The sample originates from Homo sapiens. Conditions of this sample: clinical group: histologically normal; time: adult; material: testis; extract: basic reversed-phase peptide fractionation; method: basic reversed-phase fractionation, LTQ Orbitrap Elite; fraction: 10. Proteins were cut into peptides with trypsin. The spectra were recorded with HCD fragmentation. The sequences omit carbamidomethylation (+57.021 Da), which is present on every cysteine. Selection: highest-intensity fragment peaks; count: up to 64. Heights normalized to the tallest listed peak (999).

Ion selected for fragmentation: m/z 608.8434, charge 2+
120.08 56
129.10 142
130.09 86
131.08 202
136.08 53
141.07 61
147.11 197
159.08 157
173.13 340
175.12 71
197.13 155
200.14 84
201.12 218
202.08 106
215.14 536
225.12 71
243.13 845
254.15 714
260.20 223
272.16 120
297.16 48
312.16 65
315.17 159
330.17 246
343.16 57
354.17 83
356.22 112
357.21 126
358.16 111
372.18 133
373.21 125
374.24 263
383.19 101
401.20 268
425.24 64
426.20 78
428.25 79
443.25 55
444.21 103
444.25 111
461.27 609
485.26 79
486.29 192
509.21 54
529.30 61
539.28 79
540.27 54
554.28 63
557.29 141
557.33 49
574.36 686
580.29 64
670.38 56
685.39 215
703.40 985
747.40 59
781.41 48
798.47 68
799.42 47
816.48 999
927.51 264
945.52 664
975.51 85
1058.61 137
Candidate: ASLEIELSNLK
Estimated probability: 0.99
Chemical formula: C53H93N13O19
Theoretical neutral mass: 1215.6711 Da
Share of listed intensity explained: 86%
Bond coverage: 9 of 10
Taxon: Homo sapiens
Neutral mass: 1215.672 Da
Order not fixed by the main ion series: A1-S2
Peak annotations: 129.10 -> y1-H2O, 130.09 -> y1-NH3, 131.08 -> a2, 141.07 -> b2-H2O, 147.11 -> y1, 159.08 -> b2, 173.13 -> int SL-CO, 201.12 -> int SL, 202.08 -> int SN, 215.14 -> int LE-CO, 225.12 -> int LE-H2O, 243.13 -> int LE, 254.15 -> b3-H2O, 260.20 -> y2, 272.16 -> b3, 297.16 -> int LSN-H2O, 312.16 -> int SLE-H2O, 315.17 -> int LSN, 330.17 -> int SLE, 354.17 -> int EIE-H2O, 356.22 -> int LEI, 357.21 -> y3-NH3, 372.18 -> int EIE, 373.21 -> a4, 374.24 -> y3, 383.19 -> b4-H2O, 401.20 -> b4, 428.25 -> int LSNL, 444.21 -> int ELSN, 444.25 -> y4-NH3, 461.27 -> y4, 485.26 -> int LEIE, 557.33 -> y5-NH3, 574.36 -> y5, 685.39 -> y6-H2O, 703.40 -> y6, 798.47 -> y7-H2O, 816.48 -> y7, 927.51 -> y8-H2O, 945.52 -> y8, 1058.61 -> y9